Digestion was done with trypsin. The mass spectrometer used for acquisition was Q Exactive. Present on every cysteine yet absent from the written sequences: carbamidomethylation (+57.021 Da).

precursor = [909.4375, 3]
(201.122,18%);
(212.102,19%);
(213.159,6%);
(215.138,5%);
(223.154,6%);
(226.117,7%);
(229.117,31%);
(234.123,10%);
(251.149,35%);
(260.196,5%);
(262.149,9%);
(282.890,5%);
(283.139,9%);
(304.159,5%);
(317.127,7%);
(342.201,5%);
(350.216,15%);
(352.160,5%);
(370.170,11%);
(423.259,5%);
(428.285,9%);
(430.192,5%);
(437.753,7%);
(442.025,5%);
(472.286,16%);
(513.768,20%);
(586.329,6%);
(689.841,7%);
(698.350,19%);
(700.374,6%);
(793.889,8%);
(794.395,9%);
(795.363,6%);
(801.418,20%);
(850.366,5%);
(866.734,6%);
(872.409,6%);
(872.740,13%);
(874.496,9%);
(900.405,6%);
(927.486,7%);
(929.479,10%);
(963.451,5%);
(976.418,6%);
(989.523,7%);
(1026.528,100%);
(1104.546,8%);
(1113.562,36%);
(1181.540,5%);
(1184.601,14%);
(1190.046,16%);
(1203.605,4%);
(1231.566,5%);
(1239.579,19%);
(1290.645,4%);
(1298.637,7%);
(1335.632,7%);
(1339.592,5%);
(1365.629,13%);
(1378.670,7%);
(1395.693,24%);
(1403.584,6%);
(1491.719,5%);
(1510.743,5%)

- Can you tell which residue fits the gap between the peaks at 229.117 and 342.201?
  Delta = 113.084; match: leucine or isoleucine (L/I) (residue mass 113.084).

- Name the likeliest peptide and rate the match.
  VEISNDSSSGIQNPNASPQTNNPLSR
Reliability: high
Competing matches: none

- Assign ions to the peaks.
  1026.528 y9
1113.562 y10
229.117 b2
1395.693 y13
513.768 y9++
801.418 y7
212.102 int. NP
698.350 y13++
201.122 a2
472.286 y4
1184.601 y11
370.170 int. PNAS
929.479 y8
283.139 int. PNA
262.149 y2
226.117 int. PQ
689.841 y13-NH3++
1298.637 y12
1378.670 y13-NH3
586.329 y5
700.374 y6
976.418 b10
430.192 int. ISND
342.201 b3
1491.719 y14-H2O
Probably co-isolated: IHVSDQDLQNSNSSVDDSRLEELK, charge 3, m/z 910.11; its peaks: b2 251.149, y2 260.196, b3 350.216, b7 795.363, y7 874.496, y8 989.523, y9 1104.546, y11 1290.645